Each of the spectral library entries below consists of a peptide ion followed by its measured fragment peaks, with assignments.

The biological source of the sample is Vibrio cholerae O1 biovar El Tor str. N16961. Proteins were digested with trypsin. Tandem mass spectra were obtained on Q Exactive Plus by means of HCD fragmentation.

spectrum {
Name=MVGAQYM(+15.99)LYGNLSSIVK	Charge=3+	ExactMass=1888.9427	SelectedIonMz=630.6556
mz	Abund (%)	ion
101.07	9	imm(Q)
104.05	11	imm(M)
120.08	52
129.06	8	int. GA
129.10	50	y1-18
136.08	100	imm(Y)
147.11	15	y1
156.38	8
158.10	12
175.12	13
186.12	30
201.12	14	int. LS
203.12	41	a2
214.12	9
231.11	15	b2
246.15	8
246.18	9	y2
324.15	10
533.33	28	y5
597.28	10
613.25	10
650.29	14	b6
692.34	25
693.33	30
797.32	14	b7
817.48	60	y8
818.47	31
980.53	34	y9
}
Estimated confidence: 99%